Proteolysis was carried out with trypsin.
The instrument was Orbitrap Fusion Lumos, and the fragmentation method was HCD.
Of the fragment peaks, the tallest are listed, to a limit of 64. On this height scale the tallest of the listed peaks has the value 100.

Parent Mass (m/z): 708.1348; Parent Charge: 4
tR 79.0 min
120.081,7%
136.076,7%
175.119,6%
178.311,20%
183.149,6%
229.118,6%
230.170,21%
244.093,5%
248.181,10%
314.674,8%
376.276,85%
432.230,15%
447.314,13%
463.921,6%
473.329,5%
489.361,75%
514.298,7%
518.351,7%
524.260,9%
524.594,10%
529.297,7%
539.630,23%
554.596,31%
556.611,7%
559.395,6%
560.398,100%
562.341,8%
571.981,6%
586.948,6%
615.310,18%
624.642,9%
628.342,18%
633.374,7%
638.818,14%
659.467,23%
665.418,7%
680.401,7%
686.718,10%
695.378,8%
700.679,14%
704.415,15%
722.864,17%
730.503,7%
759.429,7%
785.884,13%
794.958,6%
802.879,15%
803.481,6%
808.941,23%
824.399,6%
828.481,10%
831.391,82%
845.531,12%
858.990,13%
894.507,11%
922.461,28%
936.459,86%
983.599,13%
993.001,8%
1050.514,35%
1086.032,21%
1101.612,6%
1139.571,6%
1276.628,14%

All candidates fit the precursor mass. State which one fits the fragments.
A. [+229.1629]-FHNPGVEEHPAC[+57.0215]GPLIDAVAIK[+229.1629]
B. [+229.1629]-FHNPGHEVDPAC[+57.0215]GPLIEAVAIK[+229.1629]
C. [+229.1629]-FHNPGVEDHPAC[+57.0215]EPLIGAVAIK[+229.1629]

A.

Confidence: 0.99
Identified fragments:
120.081,imm. F
229.118,int(VE)
230.170,cleaved tag
314.674,b3++
376.276,y1
489.361,y2
514.298,b2
554.596,b13+++
560.398,y3
586.948,b14+++
624.642,b15+++
628.342,b3
638.818,b9++
659.467,y4
700.679,b17+++
722.864,b11++
730.503,y5
802.879,b12++
831.391,b13++
845.531,y6
936.459,b15++
993.001,b16++
1050.514,b17++
1086.032,b18++
1139.571,b8
1276.628,b9